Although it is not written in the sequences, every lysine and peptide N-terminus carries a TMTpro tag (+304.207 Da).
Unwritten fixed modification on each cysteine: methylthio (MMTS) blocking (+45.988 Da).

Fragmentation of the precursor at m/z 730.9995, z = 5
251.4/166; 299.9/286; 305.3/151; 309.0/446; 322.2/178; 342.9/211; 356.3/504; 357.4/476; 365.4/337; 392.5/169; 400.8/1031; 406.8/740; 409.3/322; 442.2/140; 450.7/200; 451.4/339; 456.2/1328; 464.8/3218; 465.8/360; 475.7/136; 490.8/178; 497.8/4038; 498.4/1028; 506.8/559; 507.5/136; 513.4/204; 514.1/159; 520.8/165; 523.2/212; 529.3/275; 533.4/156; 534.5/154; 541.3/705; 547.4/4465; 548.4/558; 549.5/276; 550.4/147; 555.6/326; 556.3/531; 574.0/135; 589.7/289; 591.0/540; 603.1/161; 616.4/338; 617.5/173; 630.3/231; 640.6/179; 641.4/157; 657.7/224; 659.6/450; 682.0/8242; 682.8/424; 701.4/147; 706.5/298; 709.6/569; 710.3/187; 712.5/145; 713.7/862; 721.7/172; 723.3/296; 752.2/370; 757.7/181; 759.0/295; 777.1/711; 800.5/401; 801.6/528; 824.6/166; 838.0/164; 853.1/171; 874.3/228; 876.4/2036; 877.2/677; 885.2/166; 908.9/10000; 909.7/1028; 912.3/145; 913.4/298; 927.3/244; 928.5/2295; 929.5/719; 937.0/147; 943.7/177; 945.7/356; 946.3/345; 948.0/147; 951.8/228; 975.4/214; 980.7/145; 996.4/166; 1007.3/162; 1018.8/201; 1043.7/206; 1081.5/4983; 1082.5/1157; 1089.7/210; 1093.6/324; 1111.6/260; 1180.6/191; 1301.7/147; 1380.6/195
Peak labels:
ion	m/z
y(1) +K	451.4
y(14)^3	713.7
y(18)^3	876.4
y(19)^3 +P	908.9
b(2) +SH	529.3
b(3) +S	616.4
b(4)^2 +L	365.4
b(5) +A	800.5
b(5)^2	400.8
b(6) +Q	928.5
b(6)^2	464.8
b(7)^2 +P	513.4
y(24)-H2O^3	1081.5
b(3) isotope	617.5
b(6) isotope	929.5
Best candidate: SHSLAQPPEFDSGVETFSIHAEKPK (confident, 99%)
Mods: only the fixed ones
Error: +1.3 ppm
Bonds covered: 8 of 24
Source protein: Tight junction protein 1 (TJP1, Q07157)
Residues: 1577-1601

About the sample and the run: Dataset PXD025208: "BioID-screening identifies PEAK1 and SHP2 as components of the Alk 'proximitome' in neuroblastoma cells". Taxon: Homo sapiens. Sample details: strain: neuroblastoma cell line expressing inducible ALK-BirA*; material: cells; extract: streptavidin pull-down of biotinylated proteins. Proteins were digested with trypsin. Measured on Orbitrap Fusion Lumos (CID). Fragment masses are of low resolution, good to about 0.5 m/z.